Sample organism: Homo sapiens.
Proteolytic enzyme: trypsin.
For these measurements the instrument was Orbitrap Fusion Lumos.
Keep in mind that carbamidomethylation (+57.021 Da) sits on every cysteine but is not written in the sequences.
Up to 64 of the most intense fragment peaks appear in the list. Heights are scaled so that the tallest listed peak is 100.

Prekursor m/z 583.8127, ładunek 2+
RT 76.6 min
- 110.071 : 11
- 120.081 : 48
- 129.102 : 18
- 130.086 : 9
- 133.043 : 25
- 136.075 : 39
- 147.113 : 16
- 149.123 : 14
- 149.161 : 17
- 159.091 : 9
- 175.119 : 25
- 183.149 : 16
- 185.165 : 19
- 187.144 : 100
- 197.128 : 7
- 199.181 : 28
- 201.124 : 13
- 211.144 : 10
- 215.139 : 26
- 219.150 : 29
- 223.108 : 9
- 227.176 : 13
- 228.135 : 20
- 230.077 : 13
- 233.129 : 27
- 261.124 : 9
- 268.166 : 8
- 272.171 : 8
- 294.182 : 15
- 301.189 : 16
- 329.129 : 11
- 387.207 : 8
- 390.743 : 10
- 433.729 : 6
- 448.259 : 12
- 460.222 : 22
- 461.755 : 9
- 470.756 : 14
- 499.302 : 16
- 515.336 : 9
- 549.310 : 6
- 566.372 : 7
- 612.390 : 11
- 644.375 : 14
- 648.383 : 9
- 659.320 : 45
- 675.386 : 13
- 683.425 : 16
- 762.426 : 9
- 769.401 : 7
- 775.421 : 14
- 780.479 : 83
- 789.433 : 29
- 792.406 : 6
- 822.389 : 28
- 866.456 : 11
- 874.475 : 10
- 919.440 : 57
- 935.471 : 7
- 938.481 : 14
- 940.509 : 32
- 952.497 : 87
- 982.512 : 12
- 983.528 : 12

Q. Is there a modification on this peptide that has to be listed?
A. None.

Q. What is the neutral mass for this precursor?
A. 1165.611 Da, which is the difference m/z − 1.00728 multiplied by 2.

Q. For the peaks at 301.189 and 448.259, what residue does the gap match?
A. A residue mass of 147.068, that of phenylalanine (F), matches the observed gap of 147.070.

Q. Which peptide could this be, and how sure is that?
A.
1. TLYNNLFGPK: secure

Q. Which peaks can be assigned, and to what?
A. 187.14 [a2]; 952.50 [y8]; 120.08 [imm F]; 136.08 [imm Y]; 789.43 [y7]; 215.14 [b2]; 129.10 [y1-18]; 301.19 [y3]; 147.11 [y1]; 675.39 [y6]; 448.26 [y4]; 866.46 [b7]; 130.09 [y1-17]; 935.47 [y8-17]; 197.13 [b2-18]
Likely interfering peptide: LICPAILNPR, 2+, precursor 583.84. Ions: 175.12 [y1]; 227.18 [b2]; 272.17 [y2]; 387.21 [b3]; 499.30 [y4]; 612.39 [y5]; 683.43 [y6]; 780.48 [y7]; 940.51 [y8]